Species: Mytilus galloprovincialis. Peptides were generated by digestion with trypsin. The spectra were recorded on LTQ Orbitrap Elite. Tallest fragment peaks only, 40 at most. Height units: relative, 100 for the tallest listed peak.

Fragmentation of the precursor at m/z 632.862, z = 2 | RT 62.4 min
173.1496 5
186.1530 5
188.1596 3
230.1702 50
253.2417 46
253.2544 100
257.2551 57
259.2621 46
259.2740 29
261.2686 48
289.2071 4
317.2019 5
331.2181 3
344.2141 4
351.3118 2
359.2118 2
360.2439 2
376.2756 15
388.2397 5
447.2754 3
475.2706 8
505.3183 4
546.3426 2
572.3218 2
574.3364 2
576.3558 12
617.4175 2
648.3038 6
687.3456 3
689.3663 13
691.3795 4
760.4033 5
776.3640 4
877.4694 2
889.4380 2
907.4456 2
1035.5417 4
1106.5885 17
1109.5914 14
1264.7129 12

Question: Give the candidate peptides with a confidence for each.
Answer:
* [TMT6plex]-SASVDAEK[TMT6plex]: very strong

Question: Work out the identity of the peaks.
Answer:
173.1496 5 unassigned
186.1530 5 unassigned
188.1596 3 unassigned
230.1702 50 whole tag
253.2417 46 unassigned
253.2544 100 unassigned
257.2551 57 unassigned
259.2621 46 unassigned
259.2740 29 unassigned
261.2686 48 unassigned
289.2071 4 a1
317.2019 5 b1
331.2181 3 unassigned
344.2141 4 unassigned
351.3118 2 unassigned
359.2118 2 unassigned
360.2439 2 a2
376.2756 15 y1
388.2397 5 b2
447.2754 3 a3
475.2706 8 b3
505.3183 4 y2
546.3426 2 a4
572.3218 2 unassigned
574.3364 2 b4
576.3558 12 y3
617.4175 2 unassigned
648.3038 6 unassigned
687.3456 3 unassigned
689.3663 13 b5
691.3795 4 y4
760.4033 5 b6
776.3640 4 unassigned
877.4694 2 unassigned
889.4380 2 b7
907.4456 2 unassigned
1035.5417 4 unassigned
1106.5885 17 unassigned
1109.5914 14 unassigned
1264.7129 12 precursor

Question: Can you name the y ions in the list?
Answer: y1, y2, y3 and y4.

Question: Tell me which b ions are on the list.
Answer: b1, b2, b3, b4, b5, b6 and b7.